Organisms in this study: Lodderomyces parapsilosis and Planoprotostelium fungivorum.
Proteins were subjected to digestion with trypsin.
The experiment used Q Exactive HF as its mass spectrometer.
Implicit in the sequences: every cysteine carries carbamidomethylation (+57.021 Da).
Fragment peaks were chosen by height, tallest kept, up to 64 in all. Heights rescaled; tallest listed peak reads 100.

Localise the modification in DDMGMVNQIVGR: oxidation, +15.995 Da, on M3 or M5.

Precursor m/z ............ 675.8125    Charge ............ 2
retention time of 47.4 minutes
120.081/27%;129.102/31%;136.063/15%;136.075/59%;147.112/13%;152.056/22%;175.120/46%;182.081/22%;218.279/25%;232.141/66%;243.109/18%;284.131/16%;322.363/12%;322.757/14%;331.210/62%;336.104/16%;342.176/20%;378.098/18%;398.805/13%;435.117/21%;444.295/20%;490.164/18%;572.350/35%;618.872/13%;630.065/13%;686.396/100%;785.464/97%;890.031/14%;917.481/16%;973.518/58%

The modification must be on M3, not on M5, to fit b3 at 378.098, b4 at 435.117 and y9 at 973.518. Position of the modification: M3. Written out: DDM(ox)GMVNQIVGR.

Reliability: very high
Peak identities:
- 175.12: y1
- 232.14: y2
- 243.11: int NQ
- 331.21: y3
- 336.10: int M(ox)GM
- 342.18: int VNQ
- 378.10: b3
- 435.12: b4
- 444.30: y4
- 572.35: y5
- 686.40: y6
- 785.46: y7
- 973.52: y9